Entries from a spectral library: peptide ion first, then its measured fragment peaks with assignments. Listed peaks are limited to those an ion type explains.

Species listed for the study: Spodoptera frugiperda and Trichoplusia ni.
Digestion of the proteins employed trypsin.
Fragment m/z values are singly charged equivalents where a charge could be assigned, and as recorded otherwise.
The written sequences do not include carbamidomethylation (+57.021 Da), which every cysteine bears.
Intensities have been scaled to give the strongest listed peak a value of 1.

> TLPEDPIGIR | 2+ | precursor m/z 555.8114
```
158.092 <0.019> y1-NH3
175.119 <0.114> y1
183.149 <0.024> internal LP-CO
187.144 <1.000> a2
199.108 <0.341> internal PE-CO
211.144 <0.013> internal LP
215.139 <0.114> b2
227.103 <0.224> internal PE
268.166 <0.019> internal PIG
288.203 <0.011> y2
328.198 <0.024> y3-NH3
342.130 <0.314> internal PED
345.224 <0.069> y3
381.251 <0.019> internal PIGI
439.182 <0.015> internal PEDP
458.310 <0.036> y4
538.336 <0.053> y5-NH3
609.287 <0.018> internal PEDPIG
652.378 <0.012> y6-H2O
653.365 <0.019> y6-NH3
670.388 <0.382> y6
781.418 <0.031> y7-H2O
799.430 <0.311> y7
878.472 <0.037> y8-H2O
879.456 <0.015> y8-NH3
896.484 <0.876> y8
```
How sure: 0.99

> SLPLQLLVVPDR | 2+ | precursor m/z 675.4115
```
173.129 <0.282> a2
175.119 <0.225> y1
183.149 <0.425> internal LP-CO
197.131 <0.034> internal VP
201.123 <0.039> b2
211.144 <0.260> internal LP
213.160 <0.047> internal LV
242.151 <0.110> internal LQ
280.166 <0.038> b3-H2O
298.178 <0.064> b3
339.204 <0.579> internal PLQ
370.175 <0.039> y3-NH3
387.200 <0.411> y3
393.249 <0.038> b4-H2O
452.288 <0.304> internal LPLQ
461.278 <0.041> y8-H2O++
486.268 <0.455> y4
521.313 <0.042> b5-H2O
565.374 <0.167> internal PLQLL
585.335 <0.718> y5
634.390 <0.048> b6-H2O
664.436 <0.073> internal PLQLLV
698.420 <0.848> y6
811.504 <0.846> y7
922.534 <0.157> y8-NH3
939.566 <0.881> y8
1052.649 <0.335> y9
1149.698 <1.000> y10
```
How sure: 0.99

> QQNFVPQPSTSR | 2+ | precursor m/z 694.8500
```
175.118 <0.032> y1
226.119 <0.040> internal PQ
234.122 <0.012> internal NF-CO
239.114 <0.032> b2-H2O
240.098 <0.064> b2-NH3
257.125 <0.044> b2
262.117 <0.012> internal NF
353.156 <0.014> b3-H2O
354.141 <0.221> b3-NH3
361.189 <0.014> internal NFV
371.167 <0.030> b3
500.226 <0.050> b4-H2O
501.211 <0.117> b4-NH3
518.236 <0.016> b4
530.258 <0.033> y5-NH3
547.283 <0.108> y5
599.293 <0.063> b5-H2O
685.846 <0.133> p-H2O++
754.391 <0.011> y7-H2O
755.366 <0.016> y7-NH3
772.395 <1.000> y7
871.461 <0.158> y8
1018.530 <0.083> y9
1115.543 <0.012> y10-NH3
1132.575 <0.220> y10
```
How sure: 0.99

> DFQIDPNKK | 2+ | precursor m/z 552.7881
```
120.081 <0.086> immonium F
129.102 <0.054> y1-H2O
130.087 <0.018> y1-NH3
147.113 <0.069> y1
212.103 <0.062> internal PN
235.108 <0.906> a2
243.145 <0.025> internal NK
243.655 <0.029> y4++
263.103 <0.226> b2
275.208 <0.062> y2
276.135 <0.071> internal FQ
340.198 <0.146> internal PNK
357.177 <0.017> internal QID
389.250 <0.049> y3
391.162 <0.239> b3
412.735 <0.212> y7-H2O++
455.228 <0.025> internal DPNK
468.296 <0.017> y4-H2O
469.278 <0.066> y4-NH3
486.304 <1.000> y4
504.250 <0.019> b4
583.317 <0.019> y5-H2O
601.331 <0.376> y5
714.415 <0.668> y6
824.464 <0.039> y7-H2O
825.448 <0.633> y7-NH3
842.474 <0.452> y7
989.542 <0.102> y8
1104.573 <0.347> p
```
How sure: 0.99